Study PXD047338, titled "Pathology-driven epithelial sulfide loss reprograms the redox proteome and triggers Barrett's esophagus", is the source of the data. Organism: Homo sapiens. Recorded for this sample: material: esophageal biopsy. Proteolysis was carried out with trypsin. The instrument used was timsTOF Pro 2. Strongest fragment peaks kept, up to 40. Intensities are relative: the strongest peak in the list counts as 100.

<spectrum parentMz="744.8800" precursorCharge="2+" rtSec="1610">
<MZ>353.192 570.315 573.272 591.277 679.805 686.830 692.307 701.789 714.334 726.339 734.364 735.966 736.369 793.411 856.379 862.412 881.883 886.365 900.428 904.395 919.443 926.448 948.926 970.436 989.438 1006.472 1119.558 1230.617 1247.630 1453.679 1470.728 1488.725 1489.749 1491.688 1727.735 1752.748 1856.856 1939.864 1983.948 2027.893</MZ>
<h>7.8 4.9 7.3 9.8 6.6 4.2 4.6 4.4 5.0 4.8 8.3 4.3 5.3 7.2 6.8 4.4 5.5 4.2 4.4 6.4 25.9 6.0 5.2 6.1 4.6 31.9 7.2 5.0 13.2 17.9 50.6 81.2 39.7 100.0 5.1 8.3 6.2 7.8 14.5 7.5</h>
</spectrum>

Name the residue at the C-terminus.
Lysine (K)

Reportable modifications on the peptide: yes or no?
No, none.

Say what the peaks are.
734.36  y(6)
862.41  y(7)
919.44  y(8)
1006.47  y(9)
1119.56  y(10)
1247.63  y(11)
570.32  b(5)
989.44  y(9)-NH3
736.37  precursor-NH3++

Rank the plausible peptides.
QIQLSGQTEQTQK (99%)

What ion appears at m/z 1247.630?
The ion observed at m/z 1247.630 is y(11). It represents the last 11 residues (QLSGQTEQTQK), charge 1+.

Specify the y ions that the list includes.
y6, y7, y8, y9, y10 and y11.

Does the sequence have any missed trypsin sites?
It has none.

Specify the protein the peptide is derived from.
Cornulin (CRNN, Q9UBG3), residues 182 to 194.